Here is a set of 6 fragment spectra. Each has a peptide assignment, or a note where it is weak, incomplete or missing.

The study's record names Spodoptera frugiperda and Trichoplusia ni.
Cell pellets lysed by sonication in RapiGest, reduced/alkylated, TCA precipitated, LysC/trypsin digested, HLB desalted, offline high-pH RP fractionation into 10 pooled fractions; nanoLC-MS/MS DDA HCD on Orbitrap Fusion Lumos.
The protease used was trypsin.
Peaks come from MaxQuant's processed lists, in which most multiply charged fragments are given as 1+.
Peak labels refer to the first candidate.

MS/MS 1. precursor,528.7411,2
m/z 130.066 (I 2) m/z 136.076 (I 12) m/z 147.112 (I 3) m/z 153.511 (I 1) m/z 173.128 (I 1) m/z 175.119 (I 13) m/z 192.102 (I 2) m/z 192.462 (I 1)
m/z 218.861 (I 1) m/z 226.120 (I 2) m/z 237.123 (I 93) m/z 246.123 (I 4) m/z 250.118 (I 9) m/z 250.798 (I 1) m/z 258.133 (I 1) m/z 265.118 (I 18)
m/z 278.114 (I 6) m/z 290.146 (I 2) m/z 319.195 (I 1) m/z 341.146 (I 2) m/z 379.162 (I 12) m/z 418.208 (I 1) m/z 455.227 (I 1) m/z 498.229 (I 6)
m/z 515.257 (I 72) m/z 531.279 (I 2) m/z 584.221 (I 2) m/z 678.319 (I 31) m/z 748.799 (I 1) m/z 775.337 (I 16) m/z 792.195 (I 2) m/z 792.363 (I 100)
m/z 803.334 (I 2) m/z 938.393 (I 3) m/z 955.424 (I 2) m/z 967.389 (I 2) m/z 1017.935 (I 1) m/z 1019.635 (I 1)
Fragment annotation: 175.119 [y1 +R], 290.146 [y2 +D], 418.208 [y3 +Q], 515.257 [y4 +P], 258.133 [y4++], 678.319 [y5 +Y], 792.363 [y6 +N], 955.424 [y7 +Y], 265.118 [b2 +TY], 379.162 [b3 +N], 498.229 [y4-NH3], 775.337 [y6-NH3], 938.393 [y7-NH3], 237.123 [a2], 226.120 [internal PQ], 250.118 [internal YN-CO], 278.114 [internal YN], 341.146 [internal PQD], 136.076 [immonium Y]
Interpretation: TYNYPQDR 99%
Elemental formula: C46H65N13O16 | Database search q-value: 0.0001

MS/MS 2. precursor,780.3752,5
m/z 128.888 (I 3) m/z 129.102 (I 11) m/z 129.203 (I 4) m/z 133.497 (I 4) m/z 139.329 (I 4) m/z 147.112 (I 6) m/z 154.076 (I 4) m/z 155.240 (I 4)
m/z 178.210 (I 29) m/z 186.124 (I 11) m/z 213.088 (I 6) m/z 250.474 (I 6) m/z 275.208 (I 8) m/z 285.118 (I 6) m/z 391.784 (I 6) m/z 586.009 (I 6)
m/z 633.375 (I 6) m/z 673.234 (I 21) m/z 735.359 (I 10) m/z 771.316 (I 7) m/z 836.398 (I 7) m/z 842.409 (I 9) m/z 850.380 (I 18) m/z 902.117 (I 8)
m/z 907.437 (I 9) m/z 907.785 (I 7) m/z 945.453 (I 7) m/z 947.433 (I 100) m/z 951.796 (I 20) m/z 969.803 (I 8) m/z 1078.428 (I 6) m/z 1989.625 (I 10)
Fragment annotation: 147.112 [y1 +K], 275.208 [y2 +K], 735.359 [y6], 850.380 [y7 +D], 947.433 [y8 +P], 129.102 [y1-H2O], 285.118 [b3-H2O], 771.316 [b7-NH3], 213.088 [internal PD], 673.234 [internal PDEDTD]
Interpretation: NSTLEQDKPKVEEESQLSQTHDLTNVPDEDTDKK 60%; or none of these 40%

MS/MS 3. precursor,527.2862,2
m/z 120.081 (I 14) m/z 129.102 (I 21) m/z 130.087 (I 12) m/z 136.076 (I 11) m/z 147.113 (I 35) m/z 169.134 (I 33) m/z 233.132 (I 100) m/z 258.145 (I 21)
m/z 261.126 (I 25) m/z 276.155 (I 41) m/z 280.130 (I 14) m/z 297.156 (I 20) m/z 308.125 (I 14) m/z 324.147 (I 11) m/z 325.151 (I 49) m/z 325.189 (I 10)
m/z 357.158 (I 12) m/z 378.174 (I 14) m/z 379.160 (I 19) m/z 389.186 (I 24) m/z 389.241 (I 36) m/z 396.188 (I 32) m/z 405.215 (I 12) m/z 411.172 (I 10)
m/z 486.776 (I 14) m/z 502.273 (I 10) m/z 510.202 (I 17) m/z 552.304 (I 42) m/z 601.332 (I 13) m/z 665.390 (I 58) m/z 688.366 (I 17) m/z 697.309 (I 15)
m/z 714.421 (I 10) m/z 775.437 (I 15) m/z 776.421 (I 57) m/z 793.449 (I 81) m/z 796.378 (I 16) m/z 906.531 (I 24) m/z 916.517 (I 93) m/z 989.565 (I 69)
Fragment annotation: 147.113 [y1 +K], 276.155 [y2 +E], 389.241 [y3 +L], 552.304 [y4 +Y], 665.390 [y5 +L], 793.449 [y6 +Q], 906.531 [y7 +L], 261.126 [b2 +M[Oxidation]L], 389.186 [b3 +Q], 502.273 [b4 +L], 129.102 [y1-H2O], 130.087 [y1-NH3], 258.145 [y2-H2O], 775.437 [y6-H2O], 776.421 [y6-NH3], 325.189 [b3-CH4SO], 601.332 [b5-CH4SO], 714.421 [b6-CH4SO], 233.132 [a2], 405.215 [internal QLY], 136.076 [immonium Y]
Interpretation: M[Oxidation]LQLYLEK 99%
Elemental formula: C48H80N10O14S | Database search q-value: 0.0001 | Protein match: Gem-associated protein 5-like (LOC113507272, A0A7E5WYK4)

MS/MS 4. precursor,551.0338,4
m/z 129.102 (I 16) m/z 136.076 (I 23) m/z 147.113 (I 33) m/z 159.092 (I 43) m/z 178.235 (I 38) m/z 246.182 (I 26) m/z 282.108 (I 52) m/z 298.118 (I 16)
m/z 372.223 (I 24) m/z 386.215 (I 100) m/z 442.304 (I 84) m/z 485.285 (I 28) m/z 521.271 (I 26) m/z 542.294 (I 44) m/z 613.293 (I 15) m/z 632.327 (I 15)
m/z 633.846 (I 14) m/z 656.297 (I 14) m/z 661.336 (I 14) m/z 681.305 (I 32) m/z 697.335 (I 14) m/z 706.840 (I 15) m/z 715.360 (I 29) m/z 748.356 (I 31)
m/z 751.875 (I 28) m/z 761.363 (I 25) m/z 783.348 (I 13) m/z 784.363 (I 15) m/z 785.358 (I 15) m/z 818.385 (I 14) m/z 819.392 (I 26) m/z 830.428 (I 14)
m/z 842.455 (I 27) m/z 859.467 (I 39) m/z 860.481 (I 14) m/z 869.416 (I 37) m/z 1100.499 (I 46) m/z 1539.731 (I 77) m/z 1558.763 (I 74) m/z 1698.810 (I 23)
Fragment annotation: 147.113 [y1 +K], 246.182 [y2 +V], 442.304 [y4 +PV], 859.467 [y8], 1558.763 [y14], 830.428 [y15++ +T], 386.215 [b3 +RTQ], 485.285 [b4 +V], 542.294 [b5 +G], 129.102 [y1-H2O], 842.455 [y8-NH3], 661.336 [y12-NH3++], 1698.810 [y16-H2O], 613.293 [b11-H2O++], 706.840 [b13-NH3++], 1539.731 [b14-H2O], 136.076 [immonium Y]
Interpretation: RTQVGTGYQDHVSQMAPVVK 90%
Elemental formula: C94H153N29O30S | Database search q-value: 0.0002 | Protein match: ATP-dependent RNA helicase (LOC113502953, A0A7E5WII5)

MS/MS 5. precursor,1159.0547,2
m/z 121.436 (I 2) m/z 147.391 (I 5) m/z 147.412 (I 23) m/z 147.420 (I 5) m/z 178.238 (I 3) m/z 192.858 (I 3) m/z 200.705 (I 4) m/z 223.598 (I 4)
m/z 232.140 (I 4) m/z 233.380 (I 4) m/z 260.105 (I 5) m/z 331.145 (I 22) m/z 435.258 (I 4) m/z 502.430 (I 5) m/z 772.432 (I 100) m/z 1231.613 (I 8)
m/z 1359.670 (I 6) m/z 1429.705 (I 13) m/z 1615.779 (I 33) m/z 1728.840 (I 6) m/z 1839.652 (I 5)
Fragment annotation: 232.140 [y2 +GR], 772.432 [y8], 1429.705 [y16], 260.105 [b2 +MQ], 331.145 [b3 +A]
Interpretation: MQAMQIGQAQAGASGDPGSSVIGR 60%; or none of these 40%

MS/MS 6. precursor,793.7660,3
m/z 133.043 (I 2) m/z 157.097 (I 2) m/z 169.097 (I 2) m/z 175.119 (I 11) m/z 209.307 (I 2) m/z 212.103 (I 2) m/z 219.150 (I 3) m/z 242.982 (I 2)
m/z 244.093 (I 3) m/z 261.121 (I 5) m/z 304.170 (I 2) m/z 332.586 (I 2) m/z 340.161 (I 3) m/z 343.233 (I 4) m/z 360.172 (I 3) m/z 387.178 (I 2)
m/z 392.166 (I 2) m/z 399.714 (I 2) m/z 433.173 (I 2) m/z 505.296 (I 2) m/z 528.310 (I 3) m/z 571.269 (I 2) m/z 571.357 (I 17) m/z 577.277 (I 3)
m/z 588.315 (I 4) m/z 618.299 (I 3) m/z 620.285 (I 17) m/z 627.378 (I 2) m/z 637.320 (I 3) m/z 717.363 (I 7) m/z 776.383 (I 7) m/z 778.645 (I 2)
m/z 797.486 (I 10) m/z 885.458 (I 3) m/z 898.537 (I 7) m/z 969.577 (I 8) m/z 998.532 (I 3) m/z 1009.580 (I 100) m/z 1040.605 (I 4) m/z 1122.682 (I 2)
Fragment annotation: 175.119 [y1 +R], 571.357 [y5], 1009.580 [y9], 505.296 [y9++], 1122.682 [y10 +I], 588.315 [b5], 717.363 [b6 +E], 885.458 [b8 +PA], 998.532 [b9 +I], 219.150 [a2], 169.097 [internal PA], 212.103 [internal PN], 340.161 [internal PNQ], 133.043 [immonium C(cam)]
Interpretation: FVNNIEPAIC[Carbamidomethyl]VIPNQVPLVSR 90%
Elemental formula: C107H175N29O30S | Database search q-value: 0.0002 | Protein match: Uncharacterized protein LOC113495986 (LOC113507796, A0A7E5X040)